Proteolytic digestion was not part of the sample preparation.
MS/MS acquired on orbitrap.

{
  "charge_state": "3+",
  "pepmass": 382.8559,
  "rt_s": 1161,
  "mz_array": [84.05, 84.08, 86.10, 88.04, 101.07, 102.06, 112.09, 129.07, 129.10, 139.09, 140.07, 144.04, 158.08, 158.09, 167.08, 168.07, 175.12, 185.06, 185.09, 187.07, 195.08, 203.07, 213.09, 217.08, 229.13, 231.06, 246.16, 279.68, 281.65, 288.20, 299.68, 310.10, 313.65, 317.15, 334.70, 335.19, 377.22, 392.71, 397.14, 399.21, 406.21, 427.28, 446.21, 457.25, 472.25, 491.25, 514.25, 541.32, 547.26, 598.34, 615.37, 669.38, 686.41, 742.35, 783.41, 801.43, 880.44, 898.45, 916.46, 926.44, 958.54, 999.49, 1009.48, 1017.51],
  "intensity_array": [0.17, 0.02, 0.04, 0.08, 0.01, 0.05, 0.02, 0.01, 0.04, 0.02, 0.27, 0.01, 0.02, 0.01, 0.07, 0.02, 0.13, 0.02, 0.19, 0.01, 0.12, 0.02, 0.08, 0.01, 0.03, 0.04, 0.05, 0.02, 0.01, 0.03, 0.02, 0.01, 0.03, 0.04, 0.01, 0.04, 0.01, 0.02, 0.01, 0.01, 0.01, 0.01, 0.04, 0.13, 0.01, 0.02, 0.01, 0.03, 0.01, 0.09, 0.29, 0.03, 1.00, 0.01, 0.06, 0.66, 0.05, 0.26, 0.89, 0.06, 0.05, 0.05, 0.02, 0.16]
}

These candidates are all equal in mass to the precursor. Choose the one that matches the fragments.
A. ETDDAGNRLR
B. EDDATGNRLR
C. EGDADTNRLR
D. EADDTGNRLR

ETDDAGNRLR, candidate A. Per candidate, the matched b and y ions number 8 for A, 5 for B, 5 for C and 5 for D.

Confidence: 0.99
Interpreted peaks:
84.05,imm E-H2O
86.10,imm L/I
88.04,imm D
101.07,internal AG-CO
102.06,a1
112.09,imm R-NH3
129.07,internal AG
158.09,y1-NH3
175.12,y1
187.07,internal DA
203.07,internal DD-CO
213.09,b2-H2O
217.08,internal TD
231.06,internal DD
279.68,y4++
288.20,y2
299.68,y5-NH3++
335.19,y6-NH3++
392.71,y7-NH3++
399.21,internal AGNR
427.28,y3-NH3
541.32,y4-NH3
598.34,y5-NH3
615.37,y5
669.38,y6-NH3
686.41,y6
801.43,y7
898.45,y8-H2O
916.46,y8
999.49,y9-H2O
1017.51,y9